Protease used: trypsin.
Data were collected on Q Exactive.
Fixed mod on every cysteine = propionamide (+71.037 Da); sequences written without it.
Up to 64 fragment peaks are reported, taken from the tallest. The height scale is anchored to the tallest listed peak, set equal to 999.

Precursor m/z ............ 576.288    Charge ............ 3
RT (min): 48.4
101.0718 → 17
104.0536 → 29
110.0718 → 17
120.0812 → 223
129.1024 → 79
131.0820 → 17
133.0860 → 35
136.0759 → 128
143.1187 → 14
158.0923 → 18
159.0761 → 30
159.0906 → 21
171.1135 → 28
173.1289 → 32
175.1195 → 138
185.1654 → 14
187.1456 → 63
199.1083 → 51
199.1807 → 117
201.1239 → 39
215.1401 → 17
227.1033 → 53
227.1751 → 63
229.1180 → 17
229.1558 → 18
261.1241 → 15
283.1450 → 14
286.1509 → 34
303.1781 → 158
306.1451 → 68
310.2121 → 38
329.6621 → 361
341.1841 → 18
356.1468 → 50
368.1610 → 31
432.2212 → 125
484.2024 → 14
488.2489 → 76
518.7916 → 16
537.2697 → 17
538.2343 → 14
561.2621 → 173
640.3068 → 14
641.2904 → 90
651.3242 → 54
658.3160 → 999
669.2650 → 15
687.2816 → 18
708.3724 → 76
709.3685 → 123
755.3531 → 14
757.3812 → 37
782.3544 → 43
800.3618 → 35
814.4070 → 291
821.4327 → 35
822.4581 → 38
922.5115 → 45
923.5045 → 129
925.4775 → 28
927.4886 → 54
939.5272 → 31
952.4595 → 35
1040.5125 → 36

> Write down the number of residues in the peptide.
Peptide length = 15 residues.

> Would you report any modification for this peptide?
No reportable modification.

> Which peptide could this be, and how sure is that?
TGFYMSLIGVPEEQR
Conf.: high

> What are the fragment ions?
101.0718 (immonium Q), 104.0536 (immonium M), 120.0812 (immonium F), 131.0820 (a2), 136.0759 (immonium Y), 143.1187 (int. IG-CO), 158.0923 (y1-NH3), 159.0761 (b2), 171.1135 (int. IG), 173.1289 (int. SL-CO), 175.1195 (y1), 199.1083 (int. PE-CO), 199.1807 (int. LI-CO), 201.1239 (int. SL), 227.1033 (int. PE), 227.1751 (int. LI), 286.1509 (y2-NH3), 303.1781 (y2), 306.1451 (b3), 329.6621 (y5²⁺), 356.1468 (int. PEE), 368.1610 (int. GFY), 432.2212 (y3), 484.2024 (int. PEEQ), 561.2621 (y4), 640.3068 (y5-H2O), 641.2904 (y5-NH3), 658.3160 (y5), 669.2650 (b6-H2O), 687.2816 (b6), 757.3812 (y6), 782.3544 (b7-H2O), 800.3618 (b7), 814.4070 (y7), 927.4886 (y8), 952.4595 (b9-H2O)

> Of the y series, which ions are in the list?
y1, y2, y3, y4, y5, y6, y7 and y8.

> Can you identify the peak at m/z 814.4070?
The ion y7 gives the peak at m/z 814.4070; it corresponds to the last 7 residues (GVPEEQR), charge 1+.

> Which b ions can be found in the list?
b2, b3, b6 and b7.